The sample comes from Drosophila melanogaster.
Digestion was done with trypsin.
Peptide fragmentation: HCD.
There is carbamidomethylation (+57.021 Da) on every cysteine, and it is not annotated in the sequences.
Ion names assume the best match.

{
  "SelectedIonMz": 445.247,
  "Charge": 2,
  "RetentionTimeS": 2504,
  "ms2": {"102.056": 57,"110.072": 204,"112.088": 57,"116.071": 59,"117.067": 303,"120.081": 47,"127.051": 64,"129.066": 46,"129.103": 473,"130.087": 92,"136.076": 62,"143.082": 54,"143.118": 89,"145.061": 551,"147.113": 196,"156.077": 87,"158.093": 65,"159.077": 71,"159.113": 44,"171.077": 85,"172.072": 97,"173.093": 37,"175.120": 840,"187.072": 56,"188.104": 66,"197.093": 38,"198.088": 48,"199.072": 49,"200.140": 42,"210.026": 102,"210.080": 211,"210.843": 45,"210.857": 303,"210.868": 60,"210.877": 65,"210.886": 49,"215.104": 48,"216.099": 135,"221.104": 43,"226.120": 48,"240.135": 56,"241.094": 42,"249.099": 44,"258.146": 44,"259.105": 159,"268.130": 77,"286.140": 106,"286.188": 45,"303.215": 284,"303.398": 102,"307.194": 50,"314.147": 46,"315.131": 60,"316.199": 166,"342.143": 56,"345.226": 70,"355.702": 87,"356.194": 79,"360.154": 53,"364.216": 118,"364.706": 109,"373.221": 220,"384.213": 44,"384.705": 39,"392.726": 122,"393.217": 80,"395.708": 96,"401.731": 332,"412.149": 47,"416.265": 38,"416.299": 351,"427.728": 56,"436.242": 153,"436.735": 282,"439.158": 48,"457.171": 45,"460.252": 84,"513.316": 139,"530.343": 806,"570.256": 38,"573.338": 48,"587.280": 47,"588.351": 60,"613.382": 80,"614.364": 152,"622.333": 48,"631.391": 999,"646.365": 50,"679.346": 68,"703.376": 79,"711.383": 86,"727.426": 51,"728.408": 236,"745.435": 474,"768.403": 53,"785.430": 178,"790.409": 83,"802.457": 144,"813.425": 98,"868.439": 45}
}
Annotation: {"immonium R-NH3": 112.088, "a2": 117.067, "b2-H2O": 127.051, "b2": 145.061, "y1-NH3": 158.093, "internal-GN": 172.072, "y1": 175.120, "internal-NT-CO": 188.104, "internal-NT-H2O": 198.088, "internal-NT": 216.099, "b3-H2O": 241.094, "b3": 259.105, "y2-NH3": 286.188, "y2": 303.215, "y5-H2O^2+": 307.194, "y5^2+": 316.199, "b4-H2O": 342.143, "b4": 360.154, "y6-H2O^2+": 364.216, "y6-NH3^2+": 364.706, "y6^2+": 373.221, "y7-H2O^2+": 392.726, "y7-NH3^2+": 393.217, "y7^2+": 401.731, "y3": 416.299, "precursor-H2O^2+": 436.242, "precursor-NH3^2+": 436.735, "b5-NH3": 457.171, "y4-NH3": 513.316, "y4": 530.343, "b6-NH3": 570.256, "b6": 587.280, "y5-H2O": 613.382, "y5-NH3": 614.364, "y5": 631.391, "y6-H2O": 727.426, "y6-NH3": 728.408, "y6": 745.435, "y7-NH3": 785.430, "y7": 802.457}
Candidates, best first:
#1 SGNTNLKR (prob. 0.99)
Mods: none | Calculated mass: 888.4777 Da | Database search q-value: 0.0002 | Precursor neutral mass: 888.479 Da